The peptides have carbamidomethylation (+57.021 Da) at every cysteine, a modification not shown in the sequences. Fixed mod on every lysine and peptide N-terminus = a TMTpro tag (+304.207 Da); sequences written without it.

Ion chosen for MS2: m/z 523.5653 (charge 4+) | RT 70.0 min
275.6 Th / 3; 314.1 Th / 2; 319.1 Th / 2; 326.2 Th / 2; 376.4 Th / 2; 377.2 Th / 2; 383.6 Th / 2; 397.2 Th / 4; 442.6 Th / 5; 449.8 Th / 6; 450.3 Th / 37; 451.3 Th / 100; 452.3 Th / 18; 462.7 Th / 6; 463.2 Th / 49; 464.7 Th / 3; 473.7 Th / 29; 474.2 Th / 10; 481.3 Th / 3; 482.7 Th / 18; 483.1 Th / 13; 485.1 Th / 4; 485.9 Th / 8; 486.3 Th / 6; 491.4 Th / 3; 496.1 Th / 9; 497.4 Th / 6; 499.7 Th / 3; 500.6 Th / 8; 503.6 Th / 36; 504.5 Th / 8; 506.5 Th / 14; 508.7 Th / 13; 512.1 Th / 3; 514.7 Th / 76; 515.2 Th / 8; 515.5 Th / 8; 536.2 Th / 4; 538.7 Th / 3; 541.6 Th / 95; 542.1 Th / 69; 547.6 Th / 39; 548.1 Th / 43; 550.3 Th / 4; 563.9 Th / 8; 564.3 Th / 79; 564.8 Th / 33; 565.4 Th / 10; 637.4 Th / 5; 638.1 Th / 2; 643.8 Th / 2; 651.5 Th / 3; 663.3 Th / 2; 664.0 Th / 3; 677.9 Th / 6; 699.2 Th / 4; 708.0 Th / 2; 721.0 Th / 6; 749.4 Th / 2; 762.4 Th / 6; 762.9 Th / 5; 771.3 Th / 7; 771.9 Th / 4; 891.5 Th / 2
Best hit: GFWKPTDTVK (0.98)
Molecular formula: C80[13C]21H158N16[15N]6O24
Calculated mass: 2090.2346 Da
Protein: Glucose-1-phosphate cytidylyltransferase (KY5_0155c, A0A291Q0Y0)
Species: Streptomyces formicae
Precursor neutral mass: 2090.232 Da
Peak assignments: 451.3 y(1) | 452.3 y(1) 13C | 473.7 y(6)-H2O++ | 481.3 a(2) | 482.7 y(6)++ | 550.3 y(2) | 564.3 b(4)++ | 651.5 y(3) | 721.0 b(7)++

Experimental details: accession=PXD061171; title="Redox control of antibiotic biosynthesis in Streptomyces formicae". The sample analysed here came from Streptomyces formicae. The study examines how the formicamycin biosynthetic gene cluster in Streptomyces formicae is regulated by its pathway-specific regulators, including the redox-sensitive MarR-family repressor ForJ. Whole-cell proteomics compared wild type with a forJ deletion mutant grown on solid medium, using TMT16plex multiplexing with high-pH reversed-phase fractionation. Sample conditions: material: whole-cell biomass; medium: SFM agar; time: 5 days growth. Proteins were cut into peptides with trypsin. MS instrument: Orbitrap Eclipse | fragmentation: CID. The fragment scans are low resolution (about ±0.5 m/z).